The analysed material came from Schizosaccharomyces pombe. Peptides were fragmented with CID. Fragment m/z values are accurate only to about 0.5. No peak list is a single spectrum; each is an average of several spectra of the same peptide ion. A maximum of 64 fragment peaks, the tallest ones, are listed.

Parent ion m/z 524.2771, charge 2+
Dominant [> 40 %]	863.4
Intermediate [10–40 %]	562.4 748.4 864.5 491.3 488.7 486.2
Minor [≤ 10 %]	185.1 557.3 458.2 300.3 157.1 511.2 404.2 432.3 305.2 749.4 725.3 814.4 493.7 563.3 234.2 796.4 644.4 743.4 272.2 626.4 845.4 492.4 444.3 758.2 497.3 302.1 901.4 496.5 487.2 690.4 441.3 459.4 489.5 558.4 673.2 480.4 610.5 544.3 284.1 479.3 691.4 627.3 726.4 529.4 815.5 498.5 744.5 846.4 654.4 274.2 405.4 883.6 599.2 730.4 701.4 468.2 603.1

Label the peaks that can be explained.
y2 +SK = 234.2 | y3 +A = 305.2 | y4 +V = 404.2 | y5 +S = 491.3 | y6 +A = 562.4 | y7 +W = 748.4 | y8 +D = 863.4 | y8++ = 432.3 | y9++ +I = 488.7 | b2 +AI = 185.1 | b3 +D = 300.3 | b4 +W = 486.2 | b5 +A = 557.3 | b6 +S = 644.4 | b7 +V = 743.4 | b8 +A = 814.4 | b9 +S = 901.4 | y8-H2O = 845.4 | b6-H2O = 626.4 | b7-H2O = 725.3 | b8-H2O = 796.4 | a2 = 157.1 | a3 = 272.2 | a4 = 458.2 | y4 isotope = 405.4 | b4 isotope = 487.2 | y5 isotope = 492.4 | b5 isotope = 558.4 | y6 isotope = 563.3 | b6-H2O isotope = 627.3 | b7-H2O isotope = 726.4 | b7 isotope = 744.5 | y7 isotope = 749.4 | b8 isotope = 815.5 | y8 isotope = 864.5

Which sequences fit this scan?
1. AIDWASVASK (99%)

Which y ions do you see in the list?
y2, y3, y4, y5, y6, y7, y8 and y9.

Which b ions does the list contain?
b2, b3, b4, b5, b6, b7, b8 and b9.

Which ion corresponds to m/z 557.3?
m/z: 557.3 | Ion: b5 | Description: the first 5 residues (AIDWA), charge 1+

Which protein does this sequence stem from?
ATP synthase subunit d, mitochondrial (atp7, O94390), residues 11 to 20.